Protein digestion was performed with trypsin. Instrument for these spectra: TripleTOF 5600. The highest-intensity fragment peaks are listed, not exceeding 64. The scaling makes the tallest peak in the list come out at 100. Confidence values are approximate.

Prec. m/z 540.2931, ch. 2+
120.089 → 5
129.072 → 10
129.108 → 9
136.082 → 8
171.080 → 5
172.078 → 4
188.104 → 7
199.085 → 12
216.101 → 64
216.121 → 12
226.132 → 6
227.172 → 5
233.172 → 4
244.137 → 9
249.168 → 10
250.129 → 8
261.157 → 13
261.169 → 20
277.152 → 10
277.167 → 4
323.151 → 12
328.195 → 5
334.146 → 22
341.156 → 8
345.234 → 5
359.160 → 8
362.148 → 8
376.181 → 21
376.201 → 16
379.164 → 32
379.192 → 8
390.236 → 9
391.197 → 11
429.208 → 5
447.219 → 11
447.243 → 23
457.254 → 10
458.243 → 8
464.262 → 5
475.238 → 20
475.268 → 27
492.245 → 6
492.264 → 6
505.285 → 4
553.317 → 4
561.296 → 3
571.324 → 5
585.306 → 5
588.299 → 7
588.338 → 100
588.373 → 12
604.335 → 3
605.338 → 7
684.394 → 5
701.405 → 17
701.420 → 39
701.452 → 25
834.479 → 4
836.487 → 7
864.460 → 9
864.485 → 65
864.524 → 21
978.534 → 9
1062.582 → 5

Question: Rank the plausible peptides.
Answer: TNYLLVDNK
Confidence: 0.99

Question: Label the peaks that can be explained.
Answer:
188.104	a_2
216.101	b_2
227.172	int LL
244.137	y_2-NH3
261.157	y_2
277.152	int YL
359.160	y_3-NH3
376.181	y_3
379.164	b_3
390.236	int YLL
391.197	int NYL
457.254	y_4-H2O
492.245	b_4
571.324	y_5-NH3
588.299	b_5-NH3
588.338	y_5
605.338	b_5
684.394	y_6-NH3
701.420	y_6
864.485	y_7
978.534	y_8